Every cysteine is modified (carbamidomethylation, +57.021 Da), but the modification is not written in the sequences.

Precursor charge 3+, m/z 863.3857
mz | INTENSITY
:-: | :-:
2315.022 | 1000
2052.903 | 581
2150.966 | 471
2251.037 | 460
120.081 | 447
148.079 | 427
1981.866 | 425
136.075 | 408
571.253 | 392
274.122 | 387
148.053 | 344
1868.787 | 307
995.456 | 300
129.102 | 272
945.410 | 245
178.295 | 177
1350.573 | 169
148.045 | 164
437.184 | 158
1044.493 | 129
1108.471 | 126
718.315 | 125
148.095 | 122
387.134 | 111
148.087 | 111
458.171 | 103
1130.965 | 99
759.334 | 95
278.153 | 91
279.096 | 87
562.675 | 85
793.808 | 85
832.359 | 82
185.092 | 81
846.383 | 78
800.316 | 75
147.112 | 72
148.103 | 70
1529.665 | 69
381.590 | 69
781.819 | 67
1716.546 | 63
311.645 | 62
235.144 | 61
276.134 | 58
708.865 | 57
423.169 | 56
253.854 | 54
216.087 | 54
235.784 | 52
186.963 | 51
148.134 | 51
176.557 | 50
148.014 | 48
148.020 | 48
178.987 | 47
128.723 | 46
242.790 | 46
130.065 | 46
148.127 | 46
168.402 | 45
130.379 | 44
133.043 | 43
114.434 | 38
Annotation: no assignments
Peptide matches: unassigned
Precursor neutral mass: 2587.135 Da

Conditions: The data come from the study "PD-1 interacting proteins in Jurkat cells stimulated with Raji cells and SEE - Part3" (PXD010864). Organism of origin: Homo sapiens. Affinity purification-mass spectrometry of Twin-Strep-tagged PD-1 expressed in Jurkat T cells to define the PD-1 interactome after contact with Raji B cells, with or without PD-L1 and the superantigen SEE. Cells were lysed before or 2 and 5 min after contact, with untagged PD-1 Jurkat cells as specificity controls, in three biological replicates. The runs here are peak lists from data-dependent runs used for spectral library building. Recorded for this sample: strain: Jurkat T cells with Raji B cells; material: cell lysate; extract: Strep-Tactin affinity purification of PD-1 complexes. Enzyme used for proteolysis: trypsin. Analysis was carried out on Orbitrap Fusion Lumos. Fragment m/z values are singly charged equivalents where a charge could be assigned, and as recorded otherwise.